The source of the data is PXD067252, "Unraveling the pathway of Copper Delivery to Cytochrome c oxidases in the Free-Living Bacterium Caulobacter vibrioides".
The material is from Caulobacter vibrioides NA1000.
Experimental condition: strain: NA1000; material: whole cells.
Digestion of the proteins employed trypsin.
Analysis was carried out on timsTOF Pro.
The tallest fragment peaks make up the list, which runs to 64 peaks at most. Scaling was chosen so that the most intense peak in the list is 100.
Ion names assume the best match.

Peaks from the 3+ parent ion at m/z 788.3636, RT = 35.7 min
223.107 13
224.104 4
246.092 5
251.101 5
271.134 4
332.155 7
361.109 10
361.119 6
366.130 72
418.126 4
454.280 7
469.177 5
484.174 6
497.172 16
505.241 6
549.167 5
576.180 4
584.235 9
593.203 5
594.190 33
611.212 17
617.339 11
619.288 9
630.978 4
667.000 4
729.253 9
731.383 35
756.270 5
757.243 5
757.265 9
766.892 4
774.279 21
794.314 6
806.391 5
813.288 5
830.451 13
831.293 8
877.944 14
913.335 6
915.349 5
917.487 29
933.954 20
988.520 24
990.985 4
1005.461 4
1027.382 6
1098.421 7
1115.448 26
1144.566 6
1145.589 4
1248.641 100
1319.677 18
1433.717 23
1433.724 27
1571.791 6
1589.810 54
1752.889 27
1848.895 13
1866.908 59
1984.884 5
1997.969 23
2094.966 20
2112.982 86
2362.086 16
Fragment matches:
- y4, 454.280
- y5, 617.339
- y6, 731.383
- y7, 830.451
- y8, 917.487
- y9, 988.520
- y11, 1248.641
- y12, 1319.677
- y13, 1433.717
- y14^2, 766.892
- y15, 1589.810
- y16, 1752.889
- y17, 1866.908
- y17^2, 933.954
- y18, 1997.969
- y19, 2112.982
- b2, 251.101
- b3, 366.130
- b4, 497.172
- b5, 611.212
- b6, 774.279
- b7, 831.293
- b10, 1115.448
- y15-H2O, 1571.791
- y17-H2O, 1848.895
- y18-NH3^2, 990.985
- y19-H2O, 2094.966
- b5-H2O, 593.203
- b5-NH3, 594.190
- b6-H2O, 756.270
- b6-NH3, 757.243
- b7-H2O, 813.288
- b8-NH3, 913.335
- b9-NH3, 1027.382
- b10-NH3, 1098.421
- a2, 223.107
- a4, 469.177
- int. MN, 246.092
- int. DMN, 361.119
Ranked matches:
- SYDMNYGVNAPYASVNYHIGK [near certain]
PTMs: none
Chemical formula: C106H151N27O33S
Calculated mass: 2362.0688 Da
Cleavages seen: 15 of 20
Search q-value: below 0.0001
Neutral mass: 2362.069 Da